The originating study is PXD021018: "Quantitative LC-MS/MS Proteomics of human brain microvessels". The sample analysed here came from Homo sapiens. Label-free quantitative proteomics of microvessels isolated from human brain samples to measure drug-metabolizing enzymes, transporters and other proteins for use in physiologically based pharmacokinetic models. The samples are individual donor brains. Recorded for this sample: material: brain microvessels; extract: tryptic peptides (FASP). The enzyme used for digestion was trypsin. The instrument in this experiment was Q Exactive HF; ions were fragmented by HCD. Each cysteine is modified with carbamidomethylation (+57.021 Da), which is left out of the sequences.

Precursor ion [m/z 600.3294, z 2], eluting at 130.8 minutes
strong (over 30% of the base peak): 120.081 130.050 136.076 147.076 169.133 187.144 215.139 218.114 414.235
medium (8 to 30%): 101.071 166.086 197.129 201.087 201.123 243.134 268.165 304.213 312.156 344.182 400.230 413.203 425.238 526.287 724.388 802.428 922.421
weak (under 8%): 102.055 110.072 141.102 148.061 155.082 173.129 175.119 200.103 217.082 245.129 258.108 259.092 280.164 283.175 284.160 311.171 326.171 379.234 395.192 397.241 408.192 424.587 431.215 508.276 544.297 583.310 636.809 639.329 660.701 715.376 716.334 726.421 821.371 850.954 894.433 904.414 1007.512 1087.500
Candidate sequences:
- TIESILEPVAQ, probability 0.99
Elemental formula: C53H90N12O19
Monoisotopic mass: 1198.6445 Da
Bond coverage: 7 of 10
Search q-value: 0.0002
From protein: Vinculin (VCL, P18206)
Protein positions: 8-18
Neutral mass: 1198.644 Da
Peptide ends: one end was not made by the enzyme
Order not shown by the fragments: T1-I2, L6-E7, P8-V9
Peak annotations: 147.076 -> y1+ | 218.114 -> y2+ | 187.144 -> a2+ | 130.050 -> y1-NH3+ | 215.139 -> b2+ | 414.235 -> y4+ | 197.129 -> b2-H2O+ | 201.087 -> y2-NH3+ | 268.165 -> internal-PVA | 413.203 -> b4-H2O+ | 526.287 -> b5-H2O+ | 201.123 -> internal-SI | 344.182 -> b3+ | 101.071 -> Imm-Q | 243.134 -> internal-IE | 173.129 -> internal-SI-CO | 639.329 -> y6-NH3+ | 102.055 -> Imm-E | 544.297 -> b5+ | 326.171 -> b3-H2O+ | 200.103 -> y2-H2O+ | 217.082 -> internal-ES | 431.215 -> b4+